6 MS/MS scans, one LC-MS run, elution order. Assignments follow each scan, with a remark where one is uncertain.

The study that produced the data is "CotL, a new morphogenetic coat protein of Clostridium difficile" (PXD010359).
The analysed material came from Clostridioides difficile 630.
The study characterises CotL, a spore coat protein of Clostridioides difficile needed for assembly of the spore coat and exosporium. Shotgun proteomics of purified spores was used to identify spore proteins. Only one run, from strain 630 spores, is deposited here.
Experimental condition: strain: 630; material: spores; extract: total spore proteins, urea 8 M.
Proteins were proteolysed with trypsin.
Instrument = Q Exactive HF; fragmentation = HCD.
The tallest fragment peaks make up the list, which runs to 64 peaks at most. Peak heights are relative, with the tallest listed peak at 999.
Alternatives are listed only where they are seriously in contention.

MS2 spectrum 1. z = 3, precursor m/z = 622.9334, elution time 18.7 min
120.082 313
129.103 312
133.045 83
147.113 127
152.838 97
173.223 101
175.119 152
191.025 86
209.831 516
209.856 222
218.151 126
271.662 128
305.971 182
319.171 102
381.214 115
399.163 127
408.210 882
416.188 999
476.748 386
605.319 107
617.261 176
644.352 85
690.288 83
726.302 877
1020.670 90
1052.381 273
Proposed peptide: no peptide assigned

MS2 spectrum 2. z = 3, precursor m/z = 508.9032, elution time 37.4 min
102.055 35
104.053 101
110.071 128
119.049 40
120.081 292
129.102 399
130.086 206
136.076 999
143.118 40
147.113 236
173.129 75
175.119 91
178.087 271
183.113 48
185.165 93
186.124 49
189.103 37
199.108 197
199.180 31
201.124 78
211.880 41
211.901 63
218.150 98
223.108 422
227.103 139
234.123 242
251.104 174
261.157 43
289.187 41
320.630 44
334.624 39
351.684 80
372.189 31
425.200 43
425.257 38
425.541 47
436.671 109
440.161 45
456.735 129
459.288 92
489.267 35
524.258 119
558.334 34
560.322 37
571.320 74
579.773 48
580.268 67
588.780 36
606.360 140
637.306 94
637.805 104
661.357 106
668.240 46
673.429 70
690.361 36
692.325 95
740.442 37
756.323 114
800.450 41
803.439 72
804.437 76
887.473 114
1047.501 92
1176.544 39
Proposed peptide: no confident match

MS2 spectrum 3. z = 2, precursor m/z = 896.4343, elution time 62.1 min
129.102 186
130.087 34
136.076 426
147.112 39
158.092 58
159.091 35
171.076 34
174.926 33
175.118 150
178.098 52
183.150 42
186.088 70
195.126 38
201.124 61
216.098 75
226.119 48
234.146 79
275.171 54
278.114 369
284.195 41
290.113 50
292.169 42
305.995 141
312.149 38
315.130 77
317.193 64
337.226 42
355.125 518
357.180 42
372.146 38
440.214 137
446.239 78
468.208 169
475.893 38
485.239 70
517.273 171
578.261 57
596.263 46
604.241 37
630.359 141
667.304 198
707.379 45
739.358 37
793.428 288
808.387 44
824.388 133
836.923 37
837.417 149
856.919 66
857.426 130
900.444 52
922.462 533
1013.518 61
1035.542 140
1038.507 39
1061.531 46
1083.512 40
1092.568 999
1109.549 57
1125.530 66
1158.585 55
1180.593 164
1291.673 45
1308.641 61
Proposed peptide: unknown

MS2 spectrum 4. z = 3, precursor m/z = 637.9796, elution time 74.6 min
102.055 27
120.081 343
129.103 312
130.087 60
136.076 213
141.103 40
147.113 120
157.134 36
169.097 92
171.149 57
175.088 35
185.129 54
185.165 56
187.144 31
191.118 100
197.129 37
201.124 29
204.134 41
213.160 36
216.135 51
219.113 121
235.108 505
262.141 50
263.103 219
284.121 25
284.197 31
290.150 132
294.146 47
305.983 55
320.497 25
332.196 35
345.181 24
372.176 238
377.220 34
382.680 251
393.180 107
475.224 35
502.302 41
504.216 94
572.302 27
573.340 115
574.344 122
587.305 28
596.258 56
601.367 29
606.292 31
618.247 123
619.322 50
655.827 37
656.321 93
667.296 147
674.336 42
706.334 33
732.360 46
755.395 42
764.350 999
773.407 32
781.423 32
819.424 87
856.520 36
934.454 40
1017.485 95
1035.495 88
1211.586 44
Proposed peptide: none found

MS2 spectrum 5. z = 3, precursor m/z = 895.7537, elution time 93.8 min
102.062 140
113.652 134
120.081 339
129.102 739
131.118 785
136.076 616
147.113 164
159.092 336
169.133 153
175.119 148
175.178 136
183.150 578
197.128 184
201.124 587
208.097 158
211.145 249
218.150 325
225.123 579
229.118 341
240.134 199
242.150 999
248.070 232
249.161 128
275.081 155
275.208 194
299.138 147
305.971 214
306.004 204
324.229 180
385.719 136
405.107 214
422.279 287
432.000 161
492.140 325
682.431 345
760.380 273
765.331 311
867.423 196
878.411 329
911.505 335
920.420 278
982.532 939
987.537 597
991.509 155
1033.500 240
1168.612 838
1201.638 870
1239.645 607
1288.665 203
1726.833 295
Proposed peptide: IQSC(cam)EDLLDDEQAWANDFLFKK (90%)
Elemental formula: C119H177N29O40S | Bonds covered: 10 of 21 | Stretches of unproven order: I1-Q2, S3-L8, D9-Q12, N16-D17, F18-L19
Peak identities:
120.081  immonium F
129.102  y1-18
147.113  y1
159.092  immonium W
225.123  b2-17
242.150  b2
275.208  y2
405.107  int. C(cam)ED
422.279  y3
492.140  int. SC(cam)ED
682.431  y5
911.505  y7
982.532  y8
1168.612  y9
1239.645  y10
1726.833  y14

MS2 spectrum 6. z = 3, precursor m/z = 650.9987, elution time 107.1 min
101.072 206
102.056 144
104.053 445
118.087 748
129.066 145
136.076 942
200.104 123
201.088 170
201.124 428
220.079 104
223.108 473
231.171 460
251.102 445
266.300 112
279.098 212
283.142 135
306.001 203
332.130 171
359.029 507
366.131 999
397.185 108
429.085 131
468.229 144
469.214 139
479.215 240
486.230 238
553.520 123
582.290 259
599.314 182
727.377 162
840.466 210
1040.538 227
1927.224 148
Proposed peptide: GAATNAIQIAEMALSYDLV (99%)
Elemental formula: C85H139N21O29S | Bonds covered: 9 of 18 | Stretches of unproven order: G1-A2, T4-A6, A10-E11, M12-D17
Peak identities:
101.072  a2
102.056  immonium E
104.053  immonium M
118.087  y1
129.066  b2
136.076  immonium Y
200.104  b3
201.088  int. AE
201.124  int. LS
223.108  int. SY-28
231.171  y2
251.102  int. SY
279.098  int. YD
283.142  b4-18
332.130  int. AEM
366.131  int. SYD
397.185  b5-18
468.229  b6-18
479.215  int. LSYD
486.230  b6
582.290  b7-17
599.314  b7
727.377  b8
840.466  b9
1040.538  b11